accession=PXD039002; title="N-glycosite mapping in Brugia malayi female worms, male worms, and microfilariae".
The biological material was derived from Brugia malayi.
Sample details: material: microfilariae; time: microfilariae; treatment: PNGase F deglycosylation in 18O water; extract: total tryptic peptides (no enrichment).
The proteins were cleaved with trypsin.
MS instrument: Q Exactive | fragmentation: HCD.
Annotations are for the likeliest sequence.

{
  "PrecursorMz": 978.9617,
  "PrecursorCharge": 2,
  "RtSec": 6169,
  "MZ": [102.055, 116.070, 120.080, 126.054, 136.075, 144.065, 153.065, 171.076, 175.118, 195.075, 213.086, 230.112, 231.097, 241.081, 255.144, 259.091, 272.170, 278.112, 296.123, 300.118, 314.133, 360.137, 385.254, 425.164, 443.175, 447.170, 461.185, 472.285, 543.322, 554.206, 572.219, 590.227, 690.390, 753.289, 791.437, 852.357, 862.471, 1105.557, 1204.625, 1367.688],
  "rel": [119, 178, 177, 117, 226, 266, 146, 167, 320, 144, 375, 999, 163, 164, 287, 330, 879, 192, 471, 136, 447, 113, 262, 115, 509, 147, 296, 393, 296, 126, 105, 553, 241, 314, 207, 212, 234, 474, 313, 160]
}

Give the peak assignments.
{"y1 +R": 175.118, "y2 +P": 272.170, "y3 +L": 385.254, "y4 +S": 472.285, "y5 +A": 543.322, "y6 +F": 690.390, "y7 +T": 791.437, "y8 +A": 862.471, "y10 +QD": 1105.557, "y11 +V": 1204.625, "y12 +Y": 1367.688, "b1 +[+42.0106]-T": 144.065, "b2 +S": 231.097, "b4 +TE": 461.185, "b5 +E": 590.227, "b6 +Y": 753.289, "b7 +V": 852.357, "y2-NH3": 255.144, "b2-H2O": 213.086, "b3-H2O": 314.133, "b4-H2O": 443.175, "b5-H2O": 572.219, "a1": 116.070, "internal EE-H2O": 241.081, "internal EE": 259.091, "internal TEE": 360.137, "internal STEE": 447.170, "imm E": 102.055, "imm F": 120.080, "imm Y": 136.075}

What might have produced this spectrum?
1) [+42.0106]-TSTEEYVQDATFASLPR | high, 99%

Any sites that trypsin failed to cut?
No missed cleavages.